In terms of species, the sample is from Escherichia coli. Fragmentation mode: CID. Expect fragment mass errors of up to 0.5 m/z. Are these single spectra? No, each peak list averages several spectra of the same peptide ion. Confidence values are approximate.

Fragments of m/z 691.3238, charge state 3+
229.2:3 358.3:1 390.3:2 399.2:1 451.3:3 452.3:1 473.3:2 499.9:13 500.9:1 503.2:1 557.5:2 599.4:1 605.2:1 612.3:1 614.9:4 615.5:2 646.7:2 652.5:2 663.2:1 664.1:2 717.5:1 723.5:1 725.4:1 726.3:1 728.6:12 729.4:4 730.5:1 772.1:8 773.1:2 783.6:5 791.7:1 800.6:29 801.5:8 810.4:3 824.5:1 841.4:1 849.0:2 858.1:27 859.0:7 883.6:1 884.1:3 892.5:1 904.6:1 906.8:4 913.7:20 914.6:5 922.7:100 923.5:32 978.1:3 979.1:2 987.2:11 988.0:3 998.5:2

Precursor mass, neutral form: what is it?
Neutral mass: 2070.950 Da; formula: (m/z − 1.00728) × 3.

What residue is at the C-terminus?
R (arginine).

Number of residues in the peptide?
17 residues in total.

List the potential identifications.
VEEDGSINDDYRIDYLR
Match probability: 0.99
Also possible: n/a

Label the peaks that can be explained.
229.2 -> b2; 451.3 -> y3; 452.3 -> y3 13C; 499.9 -> y7²⁺; 557.5 -> y8²⁺; 614.9 -> y9²⁺; 728.6 -> y11²⁺; 772.1 -> y12²⁺; 800.6 -> y13²⁺; 849.0 -> y14-H2O²⁺; 858.1 -> y14²⁺; 884.1 -> b15-H2O²⁺; 913.7 -> y15-H2O²⁺; 922.7 -> y15²⁺; 978.1 -> y16-H2O²⁺; 987.2 -> y16²⁺